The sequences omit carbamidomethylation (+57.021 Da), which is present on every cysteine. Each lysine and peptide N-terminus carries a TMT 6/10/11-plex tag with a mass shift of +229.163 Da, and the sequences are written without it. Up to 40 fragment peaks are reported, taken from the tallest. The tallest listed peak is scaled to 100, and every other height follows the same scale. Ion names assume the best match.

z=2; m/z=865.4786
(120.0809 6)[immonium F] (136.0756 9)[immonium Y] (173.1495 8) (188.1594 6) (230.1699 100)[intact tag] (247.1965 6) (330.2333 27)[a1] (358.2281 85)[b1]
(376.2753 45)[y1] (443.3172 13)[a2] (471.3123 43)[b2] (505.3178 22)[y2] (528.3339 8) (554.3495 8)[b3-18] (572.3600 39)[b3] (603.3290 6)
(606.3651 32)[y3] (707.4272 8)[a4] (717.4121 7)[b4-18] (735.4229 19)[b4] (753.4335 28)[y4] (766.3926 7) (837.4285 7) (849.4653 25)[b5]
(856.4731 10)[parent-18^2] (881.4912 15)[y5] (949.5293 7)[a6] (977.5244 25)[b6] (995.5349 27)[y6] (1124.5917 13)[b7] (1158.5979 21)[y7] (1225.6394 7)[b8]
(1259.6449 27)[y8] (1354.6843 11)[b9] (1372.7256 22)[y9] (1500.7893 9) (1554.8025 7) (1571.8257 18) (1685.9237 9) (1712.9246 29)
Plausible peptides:
* QLTYNQFTEK 99%
Error: -1.5 ppm; Cleavages seen: 9 of 9; Observed mass: 1728.943 Da; Stretches of unproven order: none

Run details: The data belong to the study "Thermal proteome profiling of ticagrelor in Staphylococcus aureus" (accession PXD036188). Taxon: Staphylococcus aureus. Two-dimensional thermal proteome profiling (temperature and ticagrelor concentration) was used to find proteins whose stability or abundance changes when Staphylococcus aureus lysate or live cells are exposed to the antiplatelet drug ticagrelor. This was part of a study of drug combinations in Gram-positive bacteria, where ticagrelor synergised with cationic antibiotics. Sample conditions: tmt mix: ticagrelor doses and temperatures (2D thermal proteome profiling). Digestion: trypsin. Mass spectrometer used: Q Exactive.